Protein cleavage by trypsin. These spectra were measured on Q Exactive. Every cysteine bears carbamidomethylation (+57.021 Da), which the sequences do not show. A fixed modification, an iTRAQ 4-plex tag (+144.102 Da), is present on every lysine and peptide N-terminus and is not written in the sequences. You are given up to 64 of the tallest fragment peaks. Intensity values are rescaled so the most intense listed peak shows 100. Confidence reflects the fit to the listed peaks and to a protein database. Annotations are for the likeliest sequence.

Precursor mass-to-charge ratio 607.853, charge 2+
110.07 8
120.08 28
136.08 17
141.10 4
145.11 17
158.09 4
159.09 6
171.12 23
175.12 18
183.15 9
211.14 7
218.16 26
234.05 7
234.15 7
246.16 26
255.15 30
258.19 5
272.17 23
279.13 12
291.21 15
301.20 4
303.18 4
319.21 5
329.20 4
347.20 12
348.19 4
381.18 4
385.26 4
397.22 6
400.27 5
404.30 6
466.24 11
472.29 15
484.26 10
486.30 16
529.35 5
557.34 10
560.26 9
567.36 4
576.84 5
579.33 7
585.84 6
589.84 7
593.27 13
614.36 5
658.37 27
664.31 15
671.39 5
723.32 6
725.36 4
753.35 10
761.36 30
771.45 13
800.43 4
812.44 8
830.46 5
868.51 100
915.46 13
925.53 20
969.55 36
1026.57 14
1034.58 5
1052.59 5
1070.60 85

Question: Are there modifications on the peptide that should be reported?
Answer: No, nothing to report.

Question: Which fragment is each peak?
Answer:
y1: 175.12
y2: 272.17
y3: 385.26
y4: 472.29
y5: 658.37
y6: 771.45
y7: 868.51
y8: 969.55
b1: 246.16
b2: 347.20
b4: 557.34
b6: 830.46
y1-NH3: 158.09
y2-NH3: 255.15
b2-H2O: 329.20
b6-H2O: 812.44
b7-H2O: 925.53
a1: 218.16
a2: 319.21
a4: 529.35
PI-CO internal: 183.15
PI internal: 211.14
PIW internal: 397.22
PIWS internal: 484.26
Imm-W: 159.09
whole tag: 145.11

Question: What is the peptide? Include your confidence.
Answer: TTPIWSIPR
How sure: confident, 99%

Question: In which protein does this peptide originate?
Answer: Sperm microtubule associated protein 2 (Spmap2, Q9JMB1), residues 205 to 213.

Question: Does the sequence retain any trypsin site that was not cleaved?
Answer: None present.

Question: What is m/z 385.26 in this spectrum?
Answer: The peak at m/z 385.26 belongs to y3, i.e. the last 3 residues (IPR), charge 1+.